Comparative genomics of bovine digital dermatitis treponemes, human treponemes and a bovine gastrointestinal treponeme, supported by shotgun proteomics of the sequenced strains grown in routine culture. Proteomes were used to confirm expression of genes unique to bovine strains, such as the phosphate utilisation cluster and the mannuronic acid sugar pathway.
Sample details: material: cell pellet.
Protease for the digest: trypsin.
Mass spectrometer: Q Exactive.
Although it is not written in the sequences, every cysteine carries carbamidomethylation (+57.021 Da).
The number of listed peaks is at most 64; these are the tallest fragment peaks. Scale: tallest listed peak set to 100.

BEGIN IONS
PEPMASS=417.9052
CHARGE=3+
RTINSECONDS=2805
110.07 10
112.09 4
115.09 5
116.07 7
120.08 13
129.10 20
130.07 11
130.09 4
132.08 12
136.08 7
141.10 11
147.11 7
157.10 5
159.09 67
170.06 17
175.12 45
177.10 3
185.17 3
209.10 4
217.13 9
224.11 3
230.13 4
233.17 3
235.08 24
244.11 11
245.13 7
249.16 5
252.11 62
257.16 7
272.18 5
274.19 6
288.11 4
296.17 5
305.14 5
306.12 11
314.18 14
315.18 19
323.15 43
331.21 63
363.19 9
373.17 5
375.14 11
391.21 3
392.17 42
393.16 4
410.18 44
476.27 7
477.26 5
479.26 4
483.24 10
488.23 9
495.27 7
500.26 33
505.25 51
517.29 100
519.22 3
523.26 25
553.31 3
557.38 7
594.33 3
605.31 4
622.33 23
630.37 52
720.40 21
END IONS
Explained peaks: 175.12 = y1; 274.19 = y2; 331.21 = y3; 517.29 = y4; 630.37 = y5; 252.11 = b2; 323.15 = b3; 410.18 = b4; 523.26 = b5; 622.33 = b6; 257.16 = y2-NH3; 314.18 = y3-NH3; 500.26 = y4-NH3; 235.08 = b2-NH3; 305.14 = b3-H2O; 306.12 = b3-NH3; 392.17 = b4-H2O; 505.25 = b5-H2O; 605.31 = b6-NH3; 224.11 = a2; 495.27 = a5; 594.33 = a6; 129.10 = int. GV-CO; 157.10 = int. GV; 209.10 = int. HA; 244.11 = int. WG; 110.07 = imm. H; 112.09 = imm. R-NH3; 159.09 = imm. W
Top candidate: NHASIVLWGVR
How sure: 0.99
Other candidates: none
PTMs: none; Formula: C57H90N18O14; Calculated mass: 1250.6884 Da; Precursor error: +4.3 ppm; Bonds covered: 9 of 10; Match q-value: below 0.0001; Measured neutral mass: 1250.694 Da